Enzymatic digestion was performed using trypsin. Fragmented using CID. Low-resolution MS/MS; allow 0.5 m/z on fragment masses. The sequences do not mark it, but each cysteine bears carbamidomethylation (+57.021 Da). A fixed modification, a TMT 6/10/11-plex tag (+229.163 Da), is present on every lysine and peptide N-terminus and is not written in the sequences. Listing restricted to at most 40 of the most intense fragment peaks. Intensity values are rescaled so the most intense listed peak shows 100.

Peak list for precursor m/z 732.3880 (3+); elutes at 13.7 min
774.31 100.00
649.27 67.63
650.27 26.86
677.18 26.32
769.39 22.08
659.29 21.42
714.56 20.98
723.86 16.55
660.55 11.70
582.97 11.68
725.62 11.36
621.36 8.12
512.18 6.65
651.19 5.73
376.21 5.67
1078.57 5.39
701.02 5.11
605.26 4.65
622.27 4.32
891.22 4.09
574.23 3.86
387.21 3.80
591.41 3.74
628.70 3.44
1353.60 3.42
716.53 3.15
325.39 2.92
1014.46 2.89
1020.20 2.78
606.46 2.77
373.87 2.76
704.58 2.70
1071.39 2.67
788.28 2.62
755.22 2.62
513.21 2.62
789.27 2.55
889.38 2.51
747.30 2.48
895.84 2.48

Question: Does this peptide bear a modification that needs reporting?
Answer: No, none.

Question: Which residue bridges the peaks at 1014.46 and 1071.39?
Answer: Observed difference: 56.93. Matching residue: glycine (G). Residue mass: 57.02.

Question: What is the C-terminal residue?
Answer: K = lysine.

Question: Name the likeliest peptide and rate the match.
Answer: GPQHPPPPSGPEEPGEK, probability 99%

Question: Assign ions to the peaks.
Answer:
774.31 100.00 [y(13)++]
649.27 67.63 [b(4)+]
650.27 26.86 [b(4)+ isotope]
677.18 26.32 [y(11)++]
769.39 22.08 [unknown]
659.29 21.42 [y(4)+]
714.56 20.98 [unknown]
723.86 16.55 [unknown]
660.55 11.70 [unknown]
582.97 11.68 [unknown]
725.62 11.36 [y(12)++]
621.36 8.12 [a(4)+]
512.18 6.65 [b(3)+]
651.19 5.73 [unknown]
376.21 5.67 [y(1)+]
1078.57 5.39 [unknown]
701.02 5.11 [unknown]
605.26 4.65 [unknown]
622.27 4.32 [unknown]
891.22 4.09 [unknown]
574.23 3.86 [unknown]
387.21 3.80 [unknown]
591.41 3.74 [b(10)++]
628.70 3.44 [unknown]
1353.60 3.42 [unknown]
716.53 3.15 [unknown]
325.39 2.92 [b(4)++]
1014.46 2.89 [y(7)+]
1020.20 2.78 [unknown]
606.46 2.77 [unknown]
373.87 2.76 [b(5)++]
704.58 2.70 [b(12)++]
1071.39 2.67 [y(8)+]
788.28 2.62 [y(5)+]
755.22 2.62 [unknown]
513.21 2.62 [b(3)+ isotope]
789.27 2.55 [unknown]
889.38 2.51 [unknown]
747.30 2.48 [unknown]
895.84 2.48 [unknown]

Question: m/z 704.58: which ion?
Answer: Identity of m/z 704.58: b(12)++ - the first 12 residues (GPQHPPPPSGPE), charge 2+.

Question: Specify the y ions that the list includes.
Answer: y1, y4, y5, y7, y8, y11, y12 and y13.

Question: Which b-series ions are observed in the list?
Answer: b3, b4, b5, b10 and b12.

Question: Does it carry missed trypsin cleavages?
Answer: There are none.